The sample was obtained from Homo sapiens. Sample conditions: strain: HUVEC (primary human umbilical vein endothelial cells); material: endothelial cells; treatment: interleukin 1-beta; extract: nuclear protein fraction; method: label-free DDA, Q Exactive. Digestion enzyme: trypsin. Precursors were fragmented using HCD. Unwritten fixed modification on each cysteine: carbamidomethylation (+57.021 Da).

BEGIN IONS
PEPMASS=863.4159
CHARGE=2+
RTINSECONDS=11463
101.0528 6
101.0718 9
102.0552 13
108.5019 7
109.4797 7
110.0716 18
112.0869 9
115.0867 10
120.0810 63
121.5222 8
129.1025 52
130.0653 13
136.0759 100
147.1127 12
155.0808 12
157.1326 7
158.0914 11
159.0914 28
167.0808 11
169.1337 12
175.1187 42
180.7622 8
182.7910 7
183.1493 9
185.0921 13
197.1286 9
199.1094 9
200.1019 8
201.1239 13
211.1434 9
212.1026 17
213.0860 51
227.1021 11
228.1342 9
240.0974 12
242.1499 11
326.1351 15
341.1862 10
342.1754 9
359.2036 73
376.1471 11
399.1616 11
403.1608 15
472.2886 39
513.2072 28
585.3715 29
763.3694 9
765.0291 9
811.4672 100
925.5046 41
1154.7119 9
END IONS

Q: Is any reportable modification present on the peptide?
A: Yes. Modification list: cyclisation to pyroglutamate on the N-terminus.

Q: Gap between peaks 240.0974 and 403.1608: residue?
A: It works out to 163.0634, which fits tyrosine (Y) (residue mass 163.0633).

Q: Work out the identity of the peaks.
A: 175.1187 y(1) +R; 359.2036 y(3) +PS; 472.2886 y(4) +L; 585.3715 y(5) +I; 811.4672 y(7) +PE; 925.5046 y(8) +N; 240.0974 b(2) +[-17.0265]-QQ; 403.1608 b(3) +Y; 158.0914 y(1)-NH3; 342.1754 y(3)-NH3; 212.1026 a(2); 167.0808 int. PS-H2O; 183.1493 int. LP-CO; 185.0921 int. PS; 199.1094 int. PE-CO; 211.1434 int. LP; 213.0860 int. PD; 227.1021 int. PE; 376.1471 int. YPD; 513.2072 int. PDWN; 101.0718 imm(Q); 102.0552 imm(E); 112.0869 imm(R-NH3); 136.0759 imm(Y); 159.0914 imm(W)

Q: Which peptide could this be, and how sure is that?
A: [-17.0265]-QQYPDWNPEILPSR (0.99)

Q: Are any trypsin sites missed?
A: Zero.

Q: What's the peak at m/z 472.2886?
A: The ion y(4) accounts for m/z 472.2886: the last 4 residues (LPSR), charge 1+.

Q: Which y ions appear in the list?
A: y1, y3, y4, y5, y7 and y8.